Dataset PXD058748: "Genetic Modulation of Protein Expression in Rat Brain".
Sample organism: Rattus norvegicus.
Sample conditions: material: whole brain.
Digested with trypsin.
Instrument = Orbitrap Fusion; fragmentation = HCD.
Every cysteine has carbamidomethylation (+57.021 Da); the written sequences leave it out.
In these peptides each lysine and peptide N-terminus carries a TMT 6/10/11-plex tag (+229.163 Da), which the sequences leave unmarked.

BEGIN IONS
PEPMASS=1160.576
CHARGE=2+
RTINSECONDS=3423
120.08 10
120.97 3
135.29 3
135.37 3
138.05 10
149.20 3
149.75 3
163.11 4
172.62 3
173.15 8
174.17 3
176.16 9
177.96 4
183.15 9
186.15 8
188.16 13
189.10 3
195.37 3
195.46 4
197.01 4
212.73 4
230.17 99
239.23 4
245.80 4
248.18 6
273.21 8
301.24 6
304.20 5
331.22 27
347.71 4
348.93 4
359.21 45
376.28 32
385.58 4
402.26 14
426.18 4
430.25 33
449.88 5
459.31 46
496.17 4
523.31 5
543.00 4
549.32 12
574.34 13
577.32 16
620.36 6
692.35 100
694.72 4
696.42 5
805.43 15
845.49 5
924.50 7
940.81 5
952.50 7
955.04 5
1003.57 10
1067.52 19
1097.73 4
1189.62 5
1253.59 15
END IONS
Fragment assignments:
| m/z | ion |
|---|---|
| 376.28 | y1 +K |
| 523.31 | y2 +M(+15.99) |
| 359.21 | b1 +E |
| 430.25 | b2 +A |
| 577.32 | b3 +F |
| 692.35 | b4 +D |
| 805.43 | b5 +L |
| 952.50 | b6 +F |
| 1067.52 | b7 +D |
| 1253.59 | b9 +AD |
| 459.31 | y2-CH4SO |
| 574.34 | y3-CH4SO |
| 845.49 | y6-CH4SO |
| 1003.57 | y8-CH4SO |
| 1189.62 | y10-CH4SO |
| 331.22 | a1 |
| 402.26 | a2 |
| 549.32 | a3 |
| 924.50 | a6 |
| 120.08 | imm F |
| 230.17 | tag ion |
Assignment: EAFDLFDADGTGTIDM(+15.99)K, 0.99
PTMs: oxidation on M16
Molecular formula: C96[13C]8H160N20[15N]2O35S
Theoretical neutral mass: 2319.1346 Da
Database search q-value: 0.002
Measured neutral mass: 2319.137 Da